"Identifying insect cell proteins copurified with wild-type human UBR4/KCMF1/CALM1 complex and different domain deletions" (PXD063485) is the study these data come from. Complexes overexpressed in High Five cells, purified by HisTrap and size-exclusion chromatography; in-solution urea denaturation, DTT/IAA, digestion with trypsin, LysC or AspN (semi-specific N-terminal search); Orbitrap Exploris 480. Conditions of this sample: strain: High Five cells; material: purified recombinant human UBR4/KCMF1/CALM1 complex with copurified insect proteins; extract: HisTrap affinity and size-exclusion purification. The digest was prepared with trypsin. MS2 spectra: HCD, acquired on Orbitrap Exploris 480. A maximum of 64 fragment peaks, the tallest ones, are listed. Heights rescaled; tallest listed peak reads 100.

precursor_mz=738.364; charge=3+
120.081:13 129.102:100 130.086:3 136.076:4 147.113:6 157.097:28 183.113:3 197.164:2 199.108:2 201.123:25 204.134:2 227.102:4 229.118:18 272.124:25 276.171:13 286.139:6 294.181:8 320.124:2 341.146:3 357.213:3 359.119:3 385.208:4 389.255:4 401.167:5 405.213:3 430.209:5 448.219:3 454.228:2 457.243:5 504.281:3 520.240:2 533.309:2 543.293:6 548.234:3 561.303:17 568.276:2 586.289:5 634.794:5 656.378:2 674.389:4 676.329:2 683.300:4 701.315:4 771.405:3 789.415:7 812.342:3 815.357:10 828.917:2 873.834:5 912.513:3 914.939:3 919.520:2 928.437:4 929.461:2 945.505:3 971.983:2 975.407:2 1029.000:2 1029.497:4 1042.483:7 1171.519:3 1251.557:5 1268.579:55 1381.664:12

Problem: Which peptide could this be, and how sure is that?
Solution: [Carbamyl]-IDLGDFKLPENLNDEYFK
ID confidence: 0.90

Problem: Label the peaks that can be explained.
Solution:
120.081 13 Imm-F
129.102 100 a1
130.086 3 y1-NH3
136.076 4 Imm-Y
147.113 6 y1
157.097 28 b1
183.113 3 ?
197.164 2 ?
199.108 2 int. PE-CO
201.123 25 int. DL-CO
204.134 2 ?
227.102 4 int. PE
229.118 18 int. DL
272.124 25 b2
276.171 13 y2-H2O
286.139 6 int. DLG
294.181 8 y2
320.124 2 int. GDF
341.146 3 int. PEN
357.213 3 a3
359.119 3 int. NDE
385.208 4 b3
389.255 4 int. FKL
401.167 5 int. DLGD
405.213 3 ?
430.209 5 ?
448.219 3 int. GDFK
454.228 2 int. LPEN
457.243 5 y3
504.281 3 int. DFKL
520.240 2 ?
533.309 2 ?
543.293 6 ?
548.234 3 ?
561.303 17 ?
568.276 2 y4-H2O
586.289 5 y4
634.794 5 y10^2+
656.378 2 ?
674.389 4 ?
676.329 2 ?
683.300 4 y5-H2O
701.315 4 y5
771.405 3 ?
789.415 7 ?
812.342 3 ?
815.357 10 y6
828.917 2 y13^2+
873.834 5 ?
912.513 3 ?
914.939 3 y15^2+
919.520 2 ?
928.437 4 y7
929.461 2 ?
945.505 3 b8
971.983 2 ?
975.407 2 ?
1029.000 2 y17^2+
1029.497 4 y17^2+ M+1
1042.483 7 y8
1171.519 3 y9
1251.557 5 y10-NH3
1268.579 55 y10
1381.664 12 y11

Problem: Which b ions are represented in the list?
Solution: b1, b2, b3 and b8.